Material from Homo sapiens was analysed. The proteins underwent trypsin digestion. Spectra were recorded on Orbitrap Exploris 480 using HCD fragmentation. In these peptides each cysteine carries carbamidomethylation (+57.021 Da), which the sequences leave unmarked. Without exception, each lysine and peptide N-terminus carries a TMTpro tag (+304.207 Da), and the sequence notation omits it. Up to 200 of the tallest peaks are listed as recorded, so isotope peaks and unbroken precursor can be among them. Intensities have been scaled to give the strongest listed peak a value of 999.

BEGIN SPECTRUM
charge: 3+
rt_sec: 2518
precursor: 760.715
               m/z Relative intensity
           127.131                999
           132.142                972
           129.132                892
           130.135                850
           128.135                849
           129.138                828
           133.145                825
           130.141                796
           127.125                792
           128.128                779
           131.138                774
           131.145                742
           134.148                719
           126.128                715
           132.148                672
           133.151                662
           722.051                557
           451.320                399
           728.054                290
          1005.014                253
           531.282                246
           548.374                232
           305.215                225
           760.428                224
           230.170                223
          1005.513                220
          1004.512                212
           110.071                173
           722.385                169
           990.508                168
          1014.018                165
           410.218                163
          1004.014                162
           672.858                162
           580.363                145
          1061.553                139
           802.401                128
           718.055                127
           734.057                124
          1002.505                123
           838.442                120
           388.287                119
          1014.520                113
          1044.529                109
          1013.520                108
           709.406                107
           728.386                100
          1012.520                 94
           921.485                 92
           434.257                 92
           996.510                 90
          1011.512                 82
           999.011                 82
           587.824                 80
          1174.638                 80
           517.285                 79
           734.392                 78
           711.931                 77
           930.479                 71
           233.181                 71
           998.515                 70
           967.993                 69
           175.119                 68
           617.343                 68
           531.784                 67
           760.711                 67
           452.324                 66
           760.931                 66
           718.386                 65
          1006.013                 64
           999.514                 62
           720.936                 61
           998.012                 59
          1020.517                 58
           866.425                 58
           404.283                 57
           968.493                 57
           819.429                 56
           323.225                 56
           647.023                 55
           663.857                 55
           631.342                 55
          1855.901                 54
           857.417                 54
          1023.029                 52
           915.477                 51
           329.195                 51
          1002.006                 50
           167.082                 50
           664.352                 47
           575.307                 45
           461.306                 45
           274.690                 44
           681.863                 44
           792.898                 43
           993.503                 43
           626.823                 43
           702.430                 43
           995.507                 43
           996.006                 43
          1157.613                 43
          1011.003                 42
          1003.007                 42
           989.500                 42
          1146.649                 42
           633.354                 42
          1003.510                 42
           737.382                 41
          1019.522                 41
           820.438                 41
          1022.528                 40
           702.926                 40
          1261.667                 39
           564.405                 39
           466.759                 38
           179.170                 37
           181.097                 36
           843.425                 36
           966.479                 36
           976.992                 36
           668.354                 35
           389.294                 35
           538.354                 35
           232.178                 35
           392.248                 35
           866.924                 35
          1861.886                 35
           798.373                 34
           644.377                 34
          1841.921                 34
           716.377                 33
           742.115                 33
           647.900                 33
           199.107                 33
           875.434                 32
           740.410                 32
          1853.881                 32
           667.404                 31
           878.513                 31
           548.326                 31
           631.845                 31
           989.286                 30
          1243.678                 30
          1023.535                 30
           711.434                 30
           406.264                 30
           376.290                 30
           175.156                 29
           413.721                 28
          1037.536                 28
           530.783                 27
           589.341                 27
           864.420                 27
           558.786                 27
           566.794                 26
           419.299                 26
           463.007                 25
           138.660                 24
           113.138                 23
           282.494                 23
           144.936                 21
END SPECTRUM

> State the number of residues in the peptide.
13 residues long.

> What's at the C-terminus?
K = lysine.

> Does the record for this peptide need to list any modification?
Yes. To report: phosphorylation on T9.

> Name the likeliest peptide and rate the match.
ENRDIEIST[+79.9663]EEEK
Reliability: very high

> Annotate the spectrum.
reporter ion	126.128
reporter ion	127.125
reporter ion	127.131
reporter ion	128.128
reporter ion	128.135
reporter ion	129.132
reporter ion	129.138
reporter ion	130.135
reporter ion	130.141
reporter ion	131.138
reporter ion	131.145
reporter ion	132.142
reporter ion	132.148
reporter ion	133.145
reporter ion	133.151
reporter ion	134.148
whole tag	305.215
a1	406.264
b4 2+	410.218
b1	434.257
y1	451.320
y1 13C	452.324
b5 2+	466.759
b6 2+	531.282
b6 2+ 13C	531.784
y2	580.363
b7 2+	587.824
b8 2+	631.342
b8 2+ 13C	631.845
b9-H3PO4 2+	672.858
y3	709.406
parent-H3PO4 3+	728.054
parent-H3PO4 3+ 13C	728.386
b10-H3PO4 2+	737.382
parent 3+	760.711
b4-NH3	802.401
b4	819.429
y4-H2O	820.438
y4	838.442
b12-H3PO4 2+	866.425
b12-H3PO4 2+ 13C	866.924
b5-NH3	915.477
y5-H3PO4	921.485
b6-NH3	1044.529
b6	1061.553
a7	1146.649
b7-NH3	1157.613
b7	1174.638
b8	1261.667

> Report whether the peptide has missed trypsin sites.
The missed-cleavage count is 1, with no cut after R3.

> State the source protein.
La-related protein 7 (LARP7, Q4G0J3), residues 330 to 342.